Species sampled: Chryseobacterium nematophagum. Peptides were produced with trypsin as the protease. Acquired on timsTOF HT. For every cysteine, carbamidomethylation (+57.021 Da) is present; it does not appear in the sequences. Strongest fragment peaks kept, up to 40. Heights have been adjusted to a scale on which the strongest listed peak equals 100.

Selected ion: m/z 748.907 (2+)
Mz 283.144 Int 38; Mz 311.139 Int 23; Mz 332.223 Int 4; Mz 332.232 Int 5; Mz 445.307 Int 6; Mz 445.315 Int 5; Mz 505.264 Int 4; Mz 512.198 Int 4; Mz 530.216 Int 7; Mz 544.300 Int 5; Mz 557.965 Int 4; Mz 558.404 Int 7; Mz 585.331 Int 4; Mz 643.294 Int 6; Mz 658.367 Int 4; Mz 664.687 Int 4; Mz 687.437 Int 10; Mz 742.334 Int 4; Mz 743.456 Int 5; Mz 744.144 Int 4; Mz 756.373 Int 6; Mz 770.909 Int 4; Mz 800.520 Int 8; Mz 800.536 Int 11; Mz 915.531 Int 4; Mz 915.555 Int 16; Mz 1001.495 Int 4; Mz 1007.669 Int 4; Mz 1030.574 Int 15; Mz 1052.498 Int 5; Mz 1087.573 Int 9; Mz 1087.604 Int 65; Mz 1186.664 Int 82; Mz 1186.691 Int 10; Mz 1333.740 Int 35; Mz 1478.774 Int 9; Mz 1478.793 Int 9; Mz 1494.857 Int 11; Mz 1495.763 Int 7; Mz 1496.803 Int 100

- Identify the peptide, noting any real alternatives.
  YFVGDDLELLKGK [99%]

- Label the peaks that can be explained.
  283.144 (a2) | 311.139 (b2) | 332.232 (y3) | 445.315 (y4) | 544.300 (y10++) | 558.404 (y5) | 585.331 (y11-NH3++) | 658.367 (y12-H2O++) | 687.437 (y6) | 800.520 (y7) | 915.555 (y8) | 1030.574 (y9) | 1052.498 (b9) | 1087.604 (y10) | 1186.664 (y11) | 1333.740 (y12) | 1496.803 (prec)